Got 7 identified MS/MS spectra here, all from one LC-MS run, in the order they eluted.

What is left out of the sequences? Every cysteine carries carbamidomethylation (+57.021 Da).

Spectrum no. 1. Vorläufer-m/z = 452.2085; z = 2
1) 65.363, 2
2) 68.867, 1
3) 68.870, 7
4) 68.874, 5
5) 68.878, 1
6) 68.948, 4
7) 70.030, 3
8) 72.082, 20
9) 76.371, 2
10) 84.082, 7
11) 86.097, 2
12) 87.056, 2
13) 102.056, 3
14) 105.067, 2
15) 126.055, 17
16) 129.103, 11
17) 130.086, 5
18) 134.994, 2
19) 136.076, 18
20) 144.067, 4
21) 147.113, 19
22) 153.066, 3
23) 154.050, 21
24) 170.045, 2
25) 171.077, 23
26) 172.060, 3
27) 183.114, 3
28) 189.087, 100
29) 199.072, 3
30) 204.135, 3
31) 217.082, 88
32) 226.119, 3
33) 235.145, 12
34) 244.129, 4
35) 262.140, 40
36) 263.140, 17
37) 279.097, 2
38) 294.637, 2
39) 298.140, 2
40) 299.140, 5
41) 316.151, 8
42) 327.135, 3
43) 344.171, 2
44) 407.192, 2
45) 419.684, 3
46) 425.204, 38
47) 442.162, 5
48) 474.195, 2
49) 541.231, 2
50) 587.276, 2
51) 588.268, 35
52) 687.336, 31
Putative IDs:
- SEVYYDK - 0.99
Modifications: none
Theoretical neutral mass: 902.4022 Da
Species: Mus musculus
Ion assignments: a2 at 189.087; b2 at 217.082; y2 at 262.140; y3 at 425.204; y4 at 588.268; y5 at 687.336; imm V at 72.082; y1 at 147.113; imm Y at 136.076; int. VY at 263.140; int. VY-CO at 235.145; y1-H2O at 129.103; b3 at 316.151; imm K-NH3 at 84.082; y1-NH3 at 130.086; int. YYD at 442.162; int. YY-CO at 299.140; y2-H2O at 244.129; imm E at 102.056; int. YY at 327.135; b2-H2O at 199.072; y4++ at 294.637; b3-H2O at 298.140; y5++ at 344.171; int. YD at 279.097; int. VYYD at 541.231; y3-H2O at 407.192

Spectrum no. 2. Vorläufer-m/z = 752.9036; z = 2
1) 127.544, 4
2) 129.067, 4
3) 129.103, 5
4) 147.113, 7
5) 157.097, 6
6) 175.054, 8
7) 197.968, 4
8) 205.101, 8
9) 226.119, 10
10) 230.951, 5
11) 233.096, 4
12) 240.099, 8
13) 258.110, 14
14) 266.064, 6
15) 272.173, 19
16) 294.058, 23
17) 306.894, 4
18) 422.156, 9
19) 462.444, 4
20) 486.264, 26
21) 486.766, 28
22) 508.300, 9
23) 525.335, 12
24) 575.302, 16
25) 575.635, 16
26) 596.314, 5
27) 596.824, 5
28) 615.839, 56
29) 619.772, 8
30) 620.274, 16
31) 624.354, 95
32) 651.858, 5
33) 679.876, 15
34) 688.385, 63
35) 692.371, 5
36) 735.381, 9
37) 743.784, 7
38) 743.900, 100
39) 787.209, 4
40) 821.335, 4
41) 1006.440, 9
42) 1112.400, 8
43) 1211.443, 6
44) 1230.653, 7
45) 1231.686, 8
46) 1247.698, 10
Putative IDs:
- EQPQLQQQPRPR - 0.90
Modifications: none
Theoretical neutral mass: 1503.7906 Da
Species: Mus musculus
Ion assignments: parent-H2O++ at 743.900; y10++ at 624.354; y11++ at 688.385; y10-NH3++ at 615.839; y2 at 272.173; y11-NH3++ at 679.876; b2 at 258.110; y4 at 525.335; y10 at 1247.698; int. QP at 226.119; y4-NH3 at 508.300; b2-H2O at 240.099; b5 at 596.314

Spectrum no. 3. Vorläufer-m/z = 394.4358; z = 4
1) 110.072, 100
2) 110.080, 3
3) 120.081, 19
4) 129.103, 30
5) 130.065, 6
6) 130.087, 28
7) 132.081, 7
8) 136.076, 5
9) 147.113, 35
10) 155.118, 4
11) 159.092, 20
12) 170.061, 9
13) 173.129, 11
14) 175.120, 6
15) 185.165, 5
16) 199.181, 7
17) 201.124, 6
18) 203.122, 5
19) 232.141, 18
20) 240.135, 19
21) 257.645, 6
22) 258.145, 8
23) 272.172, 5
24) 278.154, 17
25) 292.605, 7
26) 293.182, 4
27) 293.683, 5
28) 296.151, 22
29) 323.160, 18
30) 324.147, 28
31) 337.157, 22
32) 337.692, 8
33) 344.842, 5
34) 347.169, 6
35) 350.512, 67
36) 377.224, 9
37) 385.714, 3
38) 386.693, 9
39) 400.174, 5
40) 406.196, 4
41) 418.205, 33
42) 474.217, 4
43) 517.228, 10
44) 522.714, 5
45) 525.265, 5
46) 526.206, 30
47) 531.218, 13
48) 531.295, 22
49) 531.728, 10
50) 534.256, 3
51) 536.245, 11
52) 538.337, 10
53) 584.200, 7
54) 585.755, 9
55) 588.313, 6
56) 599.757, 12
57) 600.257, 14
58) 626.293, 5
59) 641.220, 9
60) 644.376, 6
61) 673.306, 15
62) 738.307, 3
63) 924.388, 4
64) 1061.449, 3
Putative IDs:
- HWSDSRYEHVMK - 0.99
Modifications: none
Theoretical neutral mass: 1573.7096 Da
Species: Mus musculus
Ion assignments: imm H at 110.072; y8+++ at 350.512; y1 at 147.113; y1-H2O at 129.103; b4 at 526.206; y1-NH3 at 130.087; b2 at 324.147; a2 at 296.151; imm W at 159.092; y2 at 278.154; b9++ 13C at 600.257; b9++ at 599.757; int. SRYE at 536.245; y3 at 377.224; y4++ at 257.645; b9+++ at 400.174; imm Y at 136.076; b8-NH3++ at 522.714; y10++ at 626.293; y8++ at 525.265; b8 at 1061.449

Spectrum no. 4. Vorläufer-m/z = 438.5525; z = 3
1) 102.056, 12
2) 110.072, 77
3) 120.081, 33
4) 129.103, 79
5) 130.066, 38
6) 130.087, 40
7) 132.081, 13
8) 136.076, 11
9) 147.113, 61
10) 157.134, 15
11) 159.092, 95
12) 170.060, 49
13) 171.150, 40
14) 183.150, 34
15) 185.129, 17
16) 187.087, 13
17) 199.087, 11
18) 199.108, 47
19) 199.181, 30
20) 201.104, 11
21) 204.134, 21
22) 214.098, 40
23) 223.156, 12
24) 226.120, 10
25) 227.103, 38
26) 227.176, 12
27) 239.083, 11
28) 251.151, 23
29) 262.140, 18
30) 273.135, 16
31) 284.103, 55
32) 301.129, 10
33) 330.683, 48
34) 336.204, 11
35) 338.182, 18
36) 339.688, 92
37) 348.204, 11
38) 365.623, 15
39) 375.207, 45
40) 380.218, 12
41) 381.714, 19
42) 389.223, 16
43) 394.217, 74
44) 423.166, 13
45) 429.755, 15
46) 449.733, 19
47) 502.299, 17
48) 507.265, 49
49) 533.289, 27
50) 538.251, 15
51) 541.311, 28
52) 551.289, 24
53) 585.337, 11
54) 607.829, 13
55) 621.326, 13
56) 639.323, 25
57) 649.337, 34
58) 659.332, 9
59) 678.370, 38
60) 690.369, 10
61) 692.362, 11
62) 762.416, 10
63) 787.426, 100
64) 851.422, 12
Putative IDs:
- WNPEPNCIRK - 0.90
Modifications: only the fixed ones
Theoretical neutral mass: 1312.6346 Da
Species: Mus musculus
Ion assignments: y6 at 787.426; imm W at 159.092; y1-H2O at 129.103; y6++ at 394.217; y1 at 147.113; b2-NH3 at 284.103; y8++ at 507.265; y1-NH3 at 130.087; y7-H2O++ at 449.733; a2 at 273.135; imm E at 102.056; y5 at 690.369; b2 at 301.129

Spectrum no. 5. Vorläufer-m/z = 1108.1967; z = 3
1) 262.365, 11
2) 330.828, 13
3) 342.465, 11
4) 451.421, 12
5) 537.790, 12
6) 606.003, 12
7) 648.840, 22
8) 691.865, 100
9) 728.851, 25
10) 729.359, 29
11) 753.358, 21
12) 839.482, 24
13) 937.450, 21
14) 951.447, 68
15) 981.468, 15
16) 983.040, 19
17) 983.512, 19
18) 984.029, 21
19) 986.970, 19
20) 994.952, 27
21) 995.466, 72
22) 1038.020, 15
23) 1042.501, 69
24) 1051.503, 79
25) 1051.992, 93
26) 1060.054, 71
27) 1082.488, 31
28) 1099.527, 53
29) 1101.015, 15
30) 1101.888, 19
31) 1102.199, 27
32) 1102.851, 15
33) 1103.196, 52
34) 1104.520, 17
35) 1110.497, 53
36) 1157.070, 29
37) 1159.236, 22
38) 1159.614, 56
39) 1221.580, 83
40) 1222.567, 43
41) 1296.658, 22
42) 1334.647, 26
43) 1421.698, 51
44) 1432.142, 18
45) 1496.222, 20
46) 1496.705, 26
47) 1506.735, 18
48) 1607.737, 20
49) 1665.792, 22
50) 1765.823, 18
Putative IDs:
- TSNLRFPTLEHCTTGGESLLPEEYEQWK - 0.90
Modifications: only the fixed ones
Theoretical neutral mass: 3321.5612 Da
Species: Mus musculus
Ion assignments: y9 at 1221.580; b19++ at 1051.503; b19-H2O++ at 1042.501; b17++ at 951.447; b10 at 1159.614; b20-NH3++ at 1099.527; y11 at 1421.698; y18++ at 1082.488; b12++ 13C at 729.359; b18++ at 994.952; parent-H2O+++ at 1102.199; b12++ at 728.851; b11++ at 648.840; b11 at 1296.658; y5 at 753.358; y15 at 1765.823

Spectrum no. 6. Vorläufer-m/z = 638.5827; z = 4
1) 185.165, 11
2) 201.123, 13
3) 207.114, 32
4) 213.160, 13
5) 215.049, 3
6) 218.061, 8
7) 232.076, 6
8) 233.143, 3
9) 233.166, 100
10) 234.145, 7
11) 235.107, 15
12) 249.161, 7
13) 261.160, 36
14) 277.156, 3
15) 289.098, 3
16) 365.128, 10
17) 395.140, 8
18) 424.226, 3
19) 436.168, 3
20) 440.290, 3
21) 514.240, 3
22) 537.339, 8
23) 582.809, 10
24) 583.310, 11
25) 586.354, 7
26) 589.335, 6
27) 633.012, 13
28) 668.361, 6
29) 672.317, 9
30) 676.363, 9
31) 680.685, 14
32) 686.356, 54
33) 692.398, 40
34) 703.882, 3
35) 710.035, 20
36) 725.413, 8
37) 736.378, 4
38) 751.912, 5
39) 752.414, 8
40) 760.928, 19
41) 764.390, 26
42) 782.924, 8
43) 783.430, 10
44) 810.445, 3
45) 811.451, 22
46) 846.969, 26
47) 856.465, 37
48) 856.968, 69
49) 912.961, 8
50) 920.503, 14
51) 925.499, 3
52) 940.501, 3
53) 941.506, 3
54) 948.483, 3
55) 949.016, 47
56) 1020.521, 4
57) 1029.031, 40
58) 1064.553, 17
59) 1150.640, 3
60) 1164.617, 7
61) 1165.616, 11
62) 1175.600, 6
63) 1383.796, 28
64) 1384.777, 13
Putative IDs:
- FLYACGFATHPDEELLRALLSK - 0.99
Modifications: only the fixed ones
Theoretical neutral mass: 2550.2941 Da
Species: Mus musculus
Ion assignments: a2 at 233.166; y18+++ at 686.356; y17++ at 949.016; y18++ at 1029.031; y12++ at 692.398; b2 at 261.160; int. YA-CO at 207.114; y12 at 1383.796; y15++ at 846.969; y20+++ at 764.390; y14++ at 811.451; y19+++ at 710.035; y13++ at 760.928; y19++ at 1064.553; int. YA at 235.107; y16++ at 920.503; int. LS at 201.123; y17+++ at 633.012; int. CGF at 365.128; int. YAC at 395.140; y13-NH3++ at 752.414; int. CG at 218.061; y10++ at 586.354; int. LY-CO at 249.161; y2 at 234.145; int. AC at 232.076; y18-NH3++ at 1020.521; b3 at 424.226; int. ACGF at 436.168; int. ACG at 289.098; y17-NH3++ at 940.501; int. LY at 277.156

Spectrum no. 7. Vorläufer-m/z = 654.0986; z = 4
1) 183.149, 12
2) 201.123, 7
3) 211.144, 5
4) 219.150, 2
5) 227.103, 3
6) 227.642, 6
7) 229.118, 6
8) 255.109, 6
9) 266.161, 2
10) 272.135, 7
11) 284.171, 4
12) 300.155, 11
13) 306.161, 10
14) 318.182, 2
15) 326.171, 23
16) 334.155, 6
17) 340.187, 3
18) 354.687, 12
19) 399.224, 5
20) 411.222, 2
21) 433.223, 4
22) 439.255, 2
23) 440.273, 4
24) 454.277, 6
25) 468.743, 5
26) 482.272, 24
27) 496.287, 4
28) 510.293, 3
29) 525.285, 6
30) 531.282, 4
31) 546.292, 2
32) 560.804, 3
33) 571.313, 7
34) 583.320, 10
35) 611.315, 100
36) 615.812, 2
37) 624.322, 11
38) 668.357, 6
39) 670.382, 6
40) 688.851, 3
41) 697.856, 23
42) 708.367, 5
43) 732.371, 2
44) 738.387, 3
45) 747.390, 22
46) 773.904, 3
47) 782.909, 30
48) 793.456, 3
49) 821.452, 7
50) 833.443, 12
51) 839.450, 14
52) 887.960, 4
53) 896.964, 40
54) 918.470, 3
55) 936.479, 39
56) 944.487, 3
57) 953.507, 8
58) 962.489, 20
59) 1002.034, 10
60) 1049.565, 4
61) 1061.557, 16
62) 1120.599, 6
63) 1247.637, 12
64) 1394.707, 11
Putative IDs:
- DRPIEPLDLAVFWVEYVMRHK - 0.99
Modifications: none
Theoretical neutral mass: 2612.3573 Da
Ion assignments: b5 at 611.315; y14++ at 896.964; b8 at 936.479; y12++ at 782.909; b4 at 482.272; y10++ at 697.856; int. PLD at 326.171; y11++ at 747.390; y7 at 962.489; y8 at 1061.557; y13++ at 839.450; y6 at 833.443; int. PI-CO at 183.149; b6++ at 354.687; y9 at 1247.637; y10 at 1394.707; y9++ at 624.322; int. DLA at 300.155; a5 at 583.320; b5++ at 306.161; y16++ at 1002.034; y15++ at 953.507; y4 at 571.313; int. LD-CO at 201.123; b7 at 821.452; b2 at 272.135; a4 at 454.277; int. LD at 229.118; int. FW at 334.155; y16+++ at 668.357; b2-NH3 at 255.109; y5 at 670.382; b10 at 1120.599; b9++ at 525.285; b6 at 708.367; int. PI at 211.144; int. DLAV at 399.224; b8++ at 468.743; y8++ at 531.282; y3 at 440.273; y2 at 284.171; int. RPIE at 496.287; y14-H2O++ at 887.960; int. VFW at 433.223; b9 at 1049.565; b8-H2O at 918.470; y10-H2O++ at 688.851; y12-H2O++ at 773.904; b10++ at 560.804; int. EP at 227.103; int. PLDLA at 510.293; int. PIE at 340.187; y11-H2O++ at 738.387; a7 at 793.456; int. PLDL at 439.255; y9-NH3++ at 615.812; int. AVF at 318.182; y2-H2O at 266.161

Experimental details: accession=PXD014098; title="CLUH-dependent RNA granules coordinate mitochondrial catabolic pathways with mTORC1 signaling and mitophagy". The biological source of the sample is Mus musculus. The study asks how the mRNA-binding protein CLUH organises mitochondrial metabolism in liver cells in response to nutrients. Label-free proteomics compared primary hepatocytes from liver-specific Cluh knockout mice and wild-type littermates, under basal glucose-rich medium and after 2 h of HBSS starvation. Sample conditions: material: primary hepatocytes; genotype: liver-specific Cluh knockout. Digestion enzyme: trypsin. Fragment spectra were generated by HCD and measured on Q Exactive.